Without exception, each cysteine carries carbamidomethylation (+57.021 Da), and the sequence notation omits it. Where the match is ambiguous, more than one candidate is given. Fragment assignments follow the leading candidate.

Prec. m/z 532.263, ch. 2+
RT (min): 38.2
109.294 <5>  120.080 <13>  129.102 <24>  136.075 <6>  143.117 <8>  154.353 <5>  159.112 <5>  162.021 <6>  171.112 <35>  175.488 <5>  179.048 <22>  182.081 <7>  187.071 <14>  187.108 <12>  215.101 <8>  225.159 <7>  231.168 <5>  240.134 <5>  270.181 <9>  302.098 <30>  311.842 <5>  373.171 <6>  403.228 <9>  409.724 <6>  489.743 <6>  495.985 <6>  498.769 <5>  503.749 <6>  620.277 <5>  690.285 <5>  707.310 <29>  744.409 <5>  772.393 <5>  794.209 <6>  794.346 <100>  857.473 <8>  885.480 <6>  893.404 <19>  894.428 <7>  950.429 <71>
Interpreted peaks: 179.048 y1 +C | 620.277 y5 | 707.310 y6 +S | 794.346 y7 +S | 893.404 y8 +V | 950.429 y9 +G | 171.112 b2 +IG | 270.181 b3 +V | 772.393 b8 | 885.480 b9 +L | 690.285 y6-NH3 | 143.117 a2 | 159.112 int. VS-CO | 187.108 int. VS
Call: IGVSSDRGLC
P(correct): 0.99
Theoretical neutral mass: 1062.5128 Da
Bond coverage: 7 of 9
Source protein: ATP synthase F(1) complex subunit gamma, mitochondrial (ATP5F1C, P36542)
Location: 94-103
Order not fixed by the main ion series: D6-G8

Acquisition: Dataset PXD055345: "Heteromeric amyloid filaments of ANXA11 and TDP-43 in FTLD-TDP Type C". The sample under study is from Homo sapiens. Experimental condition: material: prefrontal cortex, sarkosyl-insoluble filament extract; clinical group: FTLD-TDP type C; extract: sarkosyl-insoluble, chymotrypsin digest; fraction: 5. The proteins underwent chymotrypsin digestion. Peptides were fragmented with HCD and the spectra were recorded on Q Exactive Plus.